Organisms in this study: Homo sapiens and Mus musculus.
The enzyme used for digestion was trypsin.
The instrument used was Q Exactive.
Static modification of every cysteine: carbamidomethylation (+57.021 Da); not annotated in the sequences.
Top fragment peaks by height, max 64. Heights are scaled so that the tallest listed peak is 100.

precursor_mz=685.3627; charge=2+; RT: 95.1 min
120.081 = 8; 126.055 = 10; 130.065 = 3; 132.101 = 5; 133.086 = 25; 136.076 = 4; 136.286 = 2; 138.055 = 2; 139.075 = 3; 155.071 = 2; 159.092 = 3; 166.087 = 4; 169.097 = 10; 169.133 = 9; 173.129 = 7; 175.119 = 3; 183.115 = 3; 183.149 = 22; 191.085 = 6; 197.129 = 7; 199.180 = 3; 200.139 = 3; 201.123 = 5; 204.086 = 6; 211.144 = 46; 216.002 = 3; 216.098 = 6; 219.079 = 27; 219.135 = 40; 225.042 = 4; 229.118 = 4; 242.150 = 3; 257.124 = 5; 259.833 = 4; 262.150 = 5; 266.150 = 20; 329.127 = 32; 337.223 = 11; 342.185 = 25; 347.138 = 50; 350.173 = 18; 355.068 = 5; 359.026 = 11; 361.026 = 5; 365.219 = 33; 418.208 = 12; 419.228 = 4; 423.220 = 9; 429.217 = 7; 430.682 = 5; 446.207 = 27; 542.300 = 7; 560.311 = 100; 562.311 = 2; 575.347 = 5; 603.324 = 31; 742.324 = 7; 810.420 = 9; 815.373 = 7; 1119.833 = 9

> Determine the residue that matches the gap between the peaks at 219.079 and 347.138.
The distance between the peaks is 128.059, which fits the residue mass of glutamine (Q), 128.059.

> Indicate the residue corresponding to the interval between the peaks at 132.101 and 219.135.
They sit 87.034 apart, and that matches serine (S) (residue mass 87.032).

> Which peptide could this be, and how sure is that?
1. MSQVPAPVPLMSL	secure, 99%

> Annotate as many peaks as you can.
132.101  y1
169.097  int PA
169.133  int VP-CO
183.149  int PL-CO
191.085  a2
197.129  int VP
201.123  y2-H2O
211.144  int PL
216.098  int SQ
219.079  b2
219.135  y2
266.150  int PAP
329.127  b3-H2O
342.185  int PLM
347.138  b3
350.173  y3
365.219  int VPAP
418.208  a4
429.217  int PLMS
446.207  b4
542.300  y5-H2O
560.311  y5
810.420  b8

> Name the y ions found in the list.
y1, y2, y3 and y5.

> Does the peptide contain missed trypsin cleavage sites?
No, none.

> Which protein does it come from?
Serine/arginine repetitive matrix protein 2 (SRRM2, Q9UQ35, Homo sapiens), residues 2208 to 2220 (shared; other genes: 1).

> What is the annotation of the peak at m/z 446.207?
The signal at m/z 446.207 corresponds to b4, namely the first 4 residues (MSQV), charge 1+.